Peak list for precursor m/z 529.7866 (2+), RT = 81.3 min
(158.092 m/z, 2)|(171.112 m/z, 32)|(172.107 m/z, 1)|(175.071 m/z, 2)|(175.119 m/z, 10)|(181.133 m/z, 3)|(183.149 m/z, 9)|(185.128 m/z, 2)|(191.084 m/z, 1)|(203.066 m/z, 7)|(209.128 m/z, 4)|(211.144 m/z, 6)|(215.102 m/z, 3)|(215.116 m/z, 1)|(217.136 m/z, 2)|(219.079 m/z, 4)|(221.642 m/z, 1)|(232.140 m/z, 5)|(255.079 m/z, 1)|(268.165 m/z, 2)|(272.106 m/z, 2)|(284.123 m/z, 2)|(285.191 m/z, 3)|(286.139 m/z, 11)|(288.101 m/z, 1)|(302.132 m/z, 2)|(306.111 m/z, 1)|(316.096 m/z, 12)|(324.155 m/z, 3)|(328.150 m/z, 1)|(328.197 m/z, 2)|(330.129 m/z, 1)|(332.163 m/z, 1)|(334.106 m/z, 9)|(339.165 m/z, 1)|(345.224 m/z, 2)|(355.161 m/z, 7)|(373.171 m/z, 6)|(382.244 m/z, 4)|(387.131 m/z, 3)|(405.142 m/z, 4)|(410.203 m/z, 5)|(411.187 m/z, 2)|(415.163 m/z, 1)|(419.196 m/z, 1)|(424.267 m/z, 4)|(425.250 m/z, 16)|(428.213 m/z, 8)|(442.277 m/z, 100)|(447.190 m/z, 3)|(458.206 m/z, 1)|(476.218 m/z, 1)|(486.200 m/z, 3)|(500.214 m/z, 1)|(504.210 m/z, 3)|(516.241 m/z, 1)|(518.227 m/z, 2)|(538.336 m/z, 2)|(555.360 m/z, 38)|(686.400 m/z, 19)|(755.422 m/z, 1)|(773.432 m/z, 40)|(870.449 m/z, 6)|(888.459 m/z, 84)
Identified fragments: {"158.09": "y1-NH3", "171.11": "b2", "175.07": "DS-CO internal", "175.12": "y1", "183.15": "IP-CO internal", "191.08": "SM-CO internal", "203.07": "DS internal", "211.14": "IP internal", "215.10": "VD internal", "215.12": "y2-NH3", "219.08": "SM internal", "232.14": "y2", "268.17": "PIG internal", "284.12": "VDS-H2O internal", "286.14": "b3", "302.13": "VDS internal", "316.10": "DSM-H2O internal", "328.20": "y3-NH3", "332.16": "SMI internal", "334.11": "DSM internal", "345.22": "y3", "355.16": "b4-H2O", "373.17": "b4", "424.27": "y4-H2O", "425.25": "y4-NH3", "442.28": "y4", "447.19": "DSMI internal", "476.22": "a5", "486.20": "b5-H2O", "504.21": "b5", "538.34": "y5-NH3", "555.36": "y5", "686.40": "y6", "755.42": "y7-H2O", "773.43": "y7", "870.45": "y8-H2O", "888.46": "y8"}
Suggested sequence: AVDSMIPIGR (very high)
Modified residues: none | Elemental formula: C45H79N13O14S | Mass error: -0.3 ppm | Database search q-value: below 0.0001 | Species: Ruegeria pomeroyi | Stretches of unproven order: A1-V2

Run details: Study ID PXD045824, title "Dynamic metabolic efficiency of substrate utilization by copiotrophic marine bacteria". The study covers Alteromonas macleodii and Ruegeria pomeroyi DSS-3. Conditions of this sample: strain: DSS-3; material: cells; medium: acetate. Proteolytic enzyme: trypsin. The mass spectrometer was Orbitrap Fusion.